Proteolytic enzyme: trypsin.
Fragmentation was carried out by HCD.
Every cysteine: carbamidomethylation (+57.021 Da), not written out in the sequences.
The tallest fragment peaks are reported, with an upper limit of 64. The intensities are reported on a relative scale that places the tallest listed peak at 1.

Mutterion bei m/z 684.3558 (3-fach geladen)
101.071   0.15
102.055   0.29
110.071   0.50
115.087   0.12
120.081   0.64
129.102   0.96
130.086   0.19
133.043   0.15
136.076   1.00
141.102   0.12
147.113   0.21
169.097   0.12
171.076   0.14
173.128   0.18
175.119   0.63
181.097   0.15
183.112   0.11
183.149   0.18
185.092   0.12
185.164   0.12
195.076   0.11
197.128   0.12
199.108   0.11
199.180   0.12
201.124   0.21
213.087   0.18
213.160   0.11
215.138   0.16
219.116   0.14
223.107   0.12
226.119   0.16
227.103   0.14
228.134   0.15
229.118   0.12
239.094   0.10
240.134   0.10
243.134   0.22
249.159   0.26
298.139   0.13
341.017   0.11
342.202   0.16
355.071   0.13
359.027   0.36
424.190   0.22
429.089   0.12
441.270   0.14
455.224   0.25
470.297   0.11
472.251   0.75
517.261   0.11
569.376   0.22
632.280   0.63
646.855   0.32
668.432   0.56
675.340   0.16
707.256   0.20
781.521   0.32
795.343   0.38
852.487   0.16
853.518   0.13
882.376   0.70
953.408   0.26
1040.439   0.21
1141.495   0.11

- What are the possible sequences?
  KVEIVVLETSASYCPAER
Chance of being right: 0.99

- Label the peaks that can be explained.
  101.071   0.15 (none)
102.055   0.29 (immonium E)
110.071   0.50 (none)
115.087   0.12 (none)
120.081   0.64 (none)
129.102   0.96 (none)
130.086   0.19 (none)
133.043   0.15 (immonium C(cam))
136.076   1.00 (immonium Y)
141.102   0.12 (none)
147.113   0.21 (none)
169.097   0.12 (none)
171.076   0.14 (none)
173.128   0.18 (none)
175.119   0.63 (y1)
181.097   0.15 (none)
183.112   0.11 (none)
183.149   0.18 (none)
185.092   0.12 (none)
185.164   0.12 (none)
195.076   0.11 (none)
197.128   0.12 (none)
199.108   0.11 (none)
199.180   0.12 (none)
201.124   0.21 (none)
213.087   0.18 (none)
213.160   0.11 (none)
215.138   0.16 (none)
219.116   0.14 (none)
223.107   0.12 (none)
226.119   0.16 (none)
227.103   0.14 (none)
228.134   0.15 (none)
229.118   0.12 (none)
239.094   0.10 (none)
240.134   0.10 (none)
243.134   0.22 (none)
249.159   0.26 (none)
298.139   0.13 (int PAE)
341.017   0.11 (none)
342.202   0.16 (int VEI)
355.071   0.13 (none)
359.027   0.36 (none)
424.190   0.22 (none)
429.089   0.12 (none)
441.270   0.14 (int VEIV)
455.224   0.25 (y4-NH3)
470.297   0.11 (b4)
472.251   0.75 (y4)
517.261   0.11 (none)
569.376   0.22 (none)
632.280   0.63 (y5)
646.855   0.32 (none)
668.432   0.56 (b6)
675.340   0.16 (none)
707.256   0.20 (none)
781.521   0.32 (b7)
795.343   0.38 (y6)
852.487   0.16 (none)
853.518   0.13 (none)
882.376   0.70 (y7)
953.408   0.26 (y8)
1040.439   0.21 (y9)
1141.495   0.11 (y10)

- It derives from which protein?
  Adhesion G protein-coupled receptor A2 (ADGRA2, Q96PE1), residues 340 to 357.

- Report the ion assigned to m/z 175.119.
  mz=175.119; ion=y1; description=the last residue (R), charge 1+